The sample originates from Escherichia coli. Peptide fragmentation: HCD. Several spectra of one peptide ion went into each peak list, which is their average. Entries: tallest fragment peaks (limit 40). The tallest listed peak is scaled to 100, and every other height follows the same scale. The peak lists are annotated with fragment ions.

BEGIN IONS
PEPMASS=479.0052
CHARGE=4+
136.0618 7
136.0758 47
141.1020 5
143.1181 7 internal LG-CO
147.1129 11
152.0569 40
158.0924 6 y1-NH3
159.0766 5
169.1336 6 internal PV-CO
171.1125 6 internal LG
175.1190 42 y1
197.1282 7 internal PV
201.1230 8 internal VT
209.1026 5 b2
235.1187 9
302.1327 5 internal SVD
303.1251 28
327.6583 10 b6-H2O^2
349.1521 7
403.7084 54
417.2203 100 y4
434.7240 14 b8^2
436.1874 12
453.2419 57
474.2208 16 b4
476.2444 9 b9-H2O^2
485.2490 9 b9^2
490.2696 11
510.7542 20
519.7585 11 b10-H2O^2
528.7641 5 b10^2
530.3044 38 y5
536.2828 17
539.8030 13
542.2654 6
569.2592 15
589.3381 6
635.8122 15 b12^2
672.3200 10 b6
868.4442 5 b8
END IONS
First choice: AHHQPTPVTSVDLLGQGR
Estimated probability: 99%
PTMs: none; Monoisotopic mass: 1911.9915 Da; Bonds covered: 10 of 17